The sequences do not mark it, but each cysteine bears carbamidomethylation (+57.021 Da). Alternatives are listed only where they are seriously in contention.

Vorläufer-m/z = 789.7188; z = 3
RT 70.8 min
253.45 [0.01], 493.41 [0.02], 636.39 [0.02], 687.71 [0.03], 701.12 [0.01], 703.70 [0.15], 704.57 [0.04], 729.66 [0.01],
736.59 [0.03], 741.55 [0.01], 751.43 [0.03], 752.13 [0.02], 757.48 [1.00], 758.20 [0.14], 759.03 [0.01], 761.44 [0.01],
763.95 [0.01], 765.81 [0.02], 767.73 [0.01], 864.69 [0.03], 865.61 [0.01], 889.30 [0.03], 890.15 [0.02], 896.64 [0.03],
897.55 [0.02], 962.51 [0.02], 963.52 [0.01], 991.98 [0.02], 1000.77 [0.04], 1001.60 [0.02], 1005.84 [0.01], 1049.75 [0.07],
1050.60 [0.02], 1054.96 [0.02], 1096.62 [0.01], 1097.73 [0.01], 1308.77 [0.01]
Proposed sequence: LRPGS[Phospho]GGEKPPDEAPFTYQLK (almost certain)
Modified residues: phosphorylation on S5; Formula: C103H160N27O35P; Calculated mass: 2366.1308 Da; Precursor error: +1.6 ppm; Explained intensity: 78%; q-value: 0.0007; Protein: Titin (Ttn, A2ASS6); Location: 12880-12900; Taxon: Mus musculus; Observed mass: 2366.135 Da; Order not shown by the fragments: L1-R2, P3-S5, G6-K9, P10-D12, E13-A14, P15-K21
Peak identities: b(12)++ = 636.39, b(14)-H3PO4++ = 687.71, y(12)++ or b(19)+++ = 703.70, precursor-H3PO4+++ = 757.48, y(13)-H2O++ = 758.20, b(9)-H3PO4 = 864.69, b(9)-H3PO4 iso1 = 865.61, y(16)++ = 889.30, y(7) = 896.64, y(7) iso1 = 897.55, b(9) = 962.51, b(9) iso1 = 963.52, y(19)++ = 1049.75

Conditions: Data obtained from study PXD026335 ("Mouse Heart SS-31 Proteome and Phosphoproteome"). Organism: Mus musculus. Conditions of this sample: material: heart; extract: phosphopeptide enrichment (Fe-IMAC); method: LTQ Orbitrap Velos, CID ion trap MS/MS. The peptides result from digestion with trypsin. Fragmentation by CID. Fragments were measured at unit resolution, so match them within 0.5 m/z.